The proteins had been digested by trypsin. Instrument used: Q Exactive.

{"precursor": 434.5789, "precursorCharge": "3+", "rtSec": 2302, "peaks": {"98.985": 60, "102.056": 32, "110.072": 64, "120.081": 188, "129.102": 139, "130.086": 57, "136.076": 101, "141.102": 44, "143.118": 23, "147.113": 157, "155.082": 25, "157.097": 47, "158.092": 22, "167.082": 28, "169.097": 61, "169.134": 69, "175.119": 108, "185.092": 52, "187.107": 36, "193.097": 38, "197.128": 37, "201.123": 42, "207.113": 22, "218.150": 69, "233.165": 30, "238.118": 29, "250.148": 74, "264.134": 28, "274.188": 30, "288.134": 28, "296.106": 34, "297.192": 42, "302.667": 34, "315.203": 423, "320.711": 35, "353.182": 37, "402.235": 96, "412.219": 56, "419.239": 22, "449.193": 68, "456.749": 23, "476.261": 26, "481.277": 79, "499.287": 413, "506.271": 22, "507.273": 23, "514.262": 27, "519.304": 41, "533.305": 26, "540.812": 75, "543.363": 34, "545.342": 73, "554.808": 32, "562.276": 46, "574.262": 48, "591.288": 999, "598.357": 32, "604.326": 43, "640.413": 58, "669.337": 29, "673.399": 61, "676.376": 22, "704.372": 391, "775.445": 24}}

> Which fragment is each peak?
y1 +K 147.113
y2 +A 218.150
y3 +P 315.203
y4 +S 402.235
y5 +P 499.287
y5^2 250.148
y6 +V 598.357
b3 +RVY 419.239
b4 +G 476.261
b5 +D 591.288
b6 +I 704.372
y1-H2O 129.102
y1-NH3 130.086
y2-NH3 201.123
y3-H2O 297.192
y5-H2O 481.277
b2-NH3^2 120.081
b5-NH3 574.262
a6 676.376
PA-CO internal 141.102
PS-CO internal 157.097
PS-H2O internal 167.082
PA internal 169.097
VP-CO internal 169.134
PS internal 185.092
VP internal 197.128
PSPA internal 353.182
imm. Y 136.076

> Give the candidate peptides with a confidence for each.
RVYGDIVPSPAK
Probability: 99%

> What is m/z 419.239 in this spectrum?
The ion b3 accounts for m/z 419.239: the first 3 residues (RVY), charge 1+.

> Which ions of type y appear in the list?
y1, y2, y3, y4, y5 and y6.